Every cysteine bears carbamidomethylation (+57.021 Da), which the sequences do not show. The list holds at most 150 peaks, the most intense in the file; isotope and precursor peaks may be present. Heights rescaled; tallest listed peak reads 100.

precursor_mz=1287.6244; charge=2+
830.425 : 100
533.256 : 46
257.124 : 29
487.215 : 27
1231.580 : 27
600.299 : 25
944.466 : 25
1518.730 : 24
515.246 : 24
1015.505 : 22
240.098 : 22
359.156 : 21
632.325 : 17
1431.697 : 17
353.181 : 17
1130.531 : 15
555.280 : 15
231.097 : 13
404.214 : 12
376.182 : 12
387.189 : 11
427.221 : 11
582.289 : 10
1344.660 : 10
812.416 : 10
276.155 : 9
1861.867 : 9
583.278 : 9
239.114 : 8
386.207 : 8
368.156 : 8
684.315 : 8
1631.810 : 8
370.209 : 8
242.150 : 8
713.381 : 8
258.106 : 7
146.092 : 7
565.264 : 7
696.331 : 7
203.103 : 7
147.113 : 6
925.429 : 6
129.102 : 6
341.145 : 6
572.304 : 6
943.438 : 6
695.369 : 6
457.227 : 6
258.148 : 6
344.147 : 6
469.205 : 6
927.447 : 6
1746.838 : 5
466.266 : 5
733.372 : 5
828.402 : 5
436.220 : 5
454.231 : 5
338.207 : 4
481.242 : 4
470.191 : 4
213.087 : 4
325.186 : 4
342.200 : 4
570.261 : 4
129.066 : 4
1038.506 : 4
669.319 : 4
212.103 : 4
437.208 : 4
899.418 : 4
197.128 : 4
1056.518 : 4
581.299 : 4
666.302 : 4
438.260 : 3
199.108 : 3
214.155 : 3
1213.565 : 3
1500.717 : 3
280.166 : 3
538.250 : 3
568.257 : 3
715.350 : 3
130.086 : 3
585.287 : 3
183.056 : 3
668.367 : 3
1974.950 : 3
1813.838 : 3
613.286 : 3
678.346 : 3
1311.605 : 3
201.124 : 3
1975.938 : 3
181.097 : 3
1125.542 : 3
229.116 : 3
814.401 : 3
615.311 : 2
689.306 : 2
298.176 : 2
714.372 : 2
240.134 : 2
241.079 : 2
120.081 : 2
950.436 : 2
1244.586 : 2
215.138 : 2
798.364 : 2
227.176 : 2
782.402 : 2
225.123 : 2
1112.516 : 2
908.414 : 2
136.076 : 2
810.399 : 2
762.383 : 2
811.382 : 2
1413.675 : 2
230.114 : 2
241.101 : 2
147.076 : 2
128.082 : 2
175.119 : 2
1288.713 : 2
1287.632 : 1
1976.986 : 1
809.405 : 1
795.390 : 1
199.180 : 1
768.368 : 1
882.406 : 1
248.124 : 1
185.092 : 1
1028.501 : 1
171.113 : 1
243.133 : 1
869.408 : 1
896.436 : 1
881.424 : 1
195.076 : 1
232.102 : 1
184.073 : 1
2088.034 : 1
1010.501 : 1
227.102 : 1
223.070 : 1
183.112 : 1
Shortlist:
- TEQQLLDDLSSLTDANPTVEQEK	near certain
Formula: C107H176N28O45 | Share of listed intensity explained: 78% | Organism: Spodoptera frugiperda | Order not fixed by the main ion series: T1-E2
Peak assignments:
- y7, 830.425
- y4, 533.256
- QQ internal, 257.124
- b4, 487.215
- y11, 1231.580
- b5, 600.299
- y8, 944.466
- y14, 1518.730
- y4-H2O, 515.246
- y9, 1015.505
- EQ-H2O internal, 240.098
- b3, 359.156
- y5, 632.325
- y13, 1431.697
- y10, 1130.531
- PTVEQ internal, 555.280
- b2, 231.097
- y3, 404.214
- y3-NH3, 387.189
- PTVE internal, 427.221
- b5-H2O, 582.289
- y12, 1344.660
- y7-H2O, 812.416
- y2, 276.155
- y17, 1861.867
- b5-NH3, 583.278
- y3-H2O, 386.207
- PTVEQE internal, 684.315
- y15, 1631.810
- QQL internal, 370.209
- QL internal, 242.150
- b6, 713.381
- EQ internal, 258.106
- a2, 203.103
- y1, 147.113
- b8-H2O, 925.429
- y1-H2O, 129.102
- b3-H2O, 341.145
- a5, 572.304
- b8, 943.438
- b6-H2O, 695.369
- LLDD internal, 457.227
- LDD internal, 344.147
- b4-H2O, 469.205
- y8-NH3, 927.447
- y16, 1746.838
- y6, 733.372
- b7, 828.402
- b4-NH3, 470.191
- b2-H2O, 213.087
- LLD internal, 342.200
- b9-H2O, 1038.506
- NP internal, 212.103
- LT-H2O internal, 197.128
- b9, 1056.518
- PT internal, 199.108
- QL-CO internal, 214.155
- b11-NH3, 1213.565
- y14-H2O, 1500.717
- PTV-H2O internal, 280.166
- y1-NH3, 130.086
- y18, 1974.950
- LS internal, 201.124
- y18 iso1, 1975.938
- PT-H2O internal, 181.097
- b10-H2O, 1125.542
- PTV internal, 298.176
- LT internal, 215.138
- LL internal, 227.176
- y10-H2O, 1112.516
- b7-H2O, 810.399
- b7-NH3, 811.382
- y13-H2O, 1413.675
- EQ-CO internal, 230.114
- EQ-H2O internal iso1, 241.101
- prec^2+, 1287.632
- LL-CO internal, 199.180
- PT-CO internal, 171.113
- b2 iso1, 232.102
- y19, 2088.034
- LS-H2O internal, 183.112

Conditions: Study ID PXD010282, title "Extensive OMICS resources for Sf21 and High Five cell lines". Organisms in this study: Spodoptera frugiperda and Trichoplusia ni. Sample details: strain: Sf21; material: cells; extract: tryptic peptides, high pH reversed-phase prefractionated; method: MaxQuant Andromeda peak list, HCD FTMS. The peptides come from proteins digested with trypsin. Note that fragments of known charge are reported as if singly charged.